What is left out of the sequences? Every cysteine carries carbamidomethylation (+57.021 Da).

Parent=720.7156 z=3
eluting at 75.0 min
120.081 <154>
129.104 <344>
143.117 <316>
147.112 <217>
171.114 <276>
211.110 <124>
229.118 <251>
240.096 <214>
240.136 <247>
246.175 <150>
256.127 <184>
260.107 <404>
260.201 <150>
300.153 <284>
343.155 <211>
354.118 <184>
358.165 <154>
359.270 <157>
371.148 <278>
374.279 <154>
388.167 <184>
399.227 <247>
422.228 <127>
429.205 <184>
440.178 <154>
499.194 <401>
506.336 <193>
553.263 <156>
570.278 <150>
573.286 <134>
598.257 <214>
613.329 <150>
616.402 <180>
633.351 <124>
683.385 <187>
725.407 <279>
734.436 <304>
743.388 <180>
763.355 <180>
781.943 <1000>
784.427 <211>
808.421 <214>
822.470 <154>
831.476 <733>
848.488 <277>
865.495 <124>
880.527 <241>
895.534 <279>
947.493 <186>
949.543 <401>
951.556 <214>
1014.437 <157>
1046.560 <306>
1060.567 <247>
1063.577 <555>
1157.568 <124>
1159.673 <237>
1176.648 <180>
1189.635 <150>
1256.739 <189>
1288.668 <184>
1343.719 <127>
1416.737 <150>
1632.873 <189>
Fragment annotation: {"147.112": "y1 +K", "260.201": "y2 +L", "359.270": "y3 +V", "506.336": "y4 +F", "734.436": "y6 +DI", "848.488": "y7 +N", "949.543": "y8 +T", "1063.577": "y9 +N", "1176.648": "y10 +L", "1632.873": "y15", "171.114": "b2 +AV", "300.153": "b3 +E", "399.227": "b4 +V", "129.104": "y1-18", "831.476": "y7-17", "1046.560": "y9-17", "808.421": "y15-17^2+", "143.117": "a2", "358.165": "int(EVE)", "120.081": "immonium F"}
ID: AVEVEPSASNLNTNDIFVLK, 90%
Mods: none; Elemental formula: C95H154N24O33; Calculated mass: 2159.1110 Da; Precursor mass error: +6.5 ppm; Bonds covered: 13 of 19; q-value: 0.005; Measured neutral mass: 2159.125 Da; Order not fixed by the main ion series: A1-V2, P6-N10, D15-I16

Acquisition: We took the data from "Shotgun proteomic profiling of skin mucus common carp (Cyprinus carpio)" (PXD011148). Organism of origin: Cyprinus carpio. Sample details: material: skin mucus; treatment: non-exposed control; group: non-exposed control. Digestion was done with trypsin. Measurements were performed with TripleTOF 5600 as the instrument.